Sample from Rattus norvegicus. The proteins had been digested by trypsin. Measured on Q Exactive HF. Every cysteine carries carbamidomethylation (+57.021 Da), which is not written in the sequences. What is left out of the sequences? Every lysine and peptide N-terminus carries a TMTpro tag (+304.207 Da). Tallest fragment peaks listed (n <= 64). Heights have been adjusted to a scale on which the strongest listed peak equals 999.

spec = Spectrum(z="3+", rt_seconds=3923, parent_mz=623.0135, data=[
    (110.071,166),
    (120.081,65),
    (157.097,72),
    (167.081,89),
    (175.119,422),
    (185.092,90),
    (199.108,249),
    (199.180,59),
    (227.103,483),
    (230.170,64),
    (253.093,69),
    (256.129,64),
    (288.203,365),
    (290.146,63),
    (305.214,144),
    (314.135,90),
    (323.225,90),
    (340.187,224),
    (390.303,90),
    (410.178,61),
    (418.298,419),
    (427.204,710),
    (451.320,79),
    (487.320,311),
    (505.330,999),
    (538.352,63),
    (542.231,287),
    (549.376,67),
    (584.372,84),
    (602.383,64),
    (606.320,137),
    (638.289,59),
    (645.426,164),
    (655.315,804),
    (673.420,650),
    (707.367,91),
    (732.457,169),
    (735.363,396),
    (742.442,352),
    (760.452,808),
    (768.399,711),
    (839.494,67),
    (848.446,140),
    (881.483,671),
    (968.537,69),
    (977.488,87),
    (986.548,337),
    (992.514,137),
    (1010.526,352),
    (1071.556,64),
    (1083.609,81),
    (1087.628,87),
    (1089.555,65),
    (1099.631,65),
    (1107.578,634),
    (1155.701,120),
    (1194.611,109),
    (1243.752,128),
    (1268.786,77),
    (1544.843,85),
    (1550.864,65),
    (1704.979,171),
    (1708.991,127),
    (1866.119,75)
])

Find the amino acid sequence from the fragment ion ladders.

Taking the precursor at m/z 623.0135 with its charge of 3+, we get a neutral mass of 1866.019 Da.

y ladder from the C-terminus, baseline water + proton = 19.018:
y1 175.119: +156.101 = R
y2 290.146: +115.027 = D
y3 427.204: +137.058 = H
y4 542.231: +115.027 = D
y5 655.315: +113.084 = L/I
y6 768.399: +113.084 = L/I
y7 881.483: +113.084 = L/I
y8 1010.526: +129.043 = E
y9 1107.578: +97.052 = P
y10 1194.611: +87.033 = S
Gap from the last y ion to MH+: 672.41 = residues not identified by this step

b ladder (N-terminus first), start = proton (1.007):
b1 418.298: +417.291 = L/I with the terminal +304.21
b2 505.330: +87.032 = S
b3 602.383: +97.053 = P
b4 673.420: +71.037 = A
b5 760.452: +87.032 = S
b7 986.548: +226.096 = possibly E + P (order not shown)
b8 1099.631: +113.083 = L/I

The matched sequence, LSPASPELILDHDR, has a theoretical mass of 1866.017 Da. These steps cannot tell L from I.

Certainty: very strong
Fragment ions: 175.12 is y1+; 290.15 is y2+; 427.20 is y3+; 542.23 is y4+; 655.32 is y5+; 768.40 is y6+; 881.48 is y7+; 1010.53 is y8+; 1107.58 is y9+; 1194.61 is y10+; 418.30 is b1+; 505.33 is b2+; 602.38 is b3+; 673.42 is b4+; 760.45 is b5+; 986.55 is b7+; 1099.63 is b8+; 410.18 is y3-NH3+; 638.29 is y5-NH3+; 992.51 is y8-H2O+; 487.32 is b2-H2O+; 584.37 is b3-H2O+; 742.44 is b5-H2O+; 839.49 is b6-H2O+; 968.54 is b7-H2O+; 390.30 is a1+; 645.43 is a4+; 732.46 is a5+; 157.10 is SP-CO internal; 167.08 is SP-H2O internal; 185.09 is SP internal; 199.11 is PE-CO internal; 227.10 is PE internal; 253.09 is DH internal; 256.13 is SPA internal; 314.14 is SPE internal; 340.19 is PEL internal; 110.07 is H immonium; 305.21 is intact tag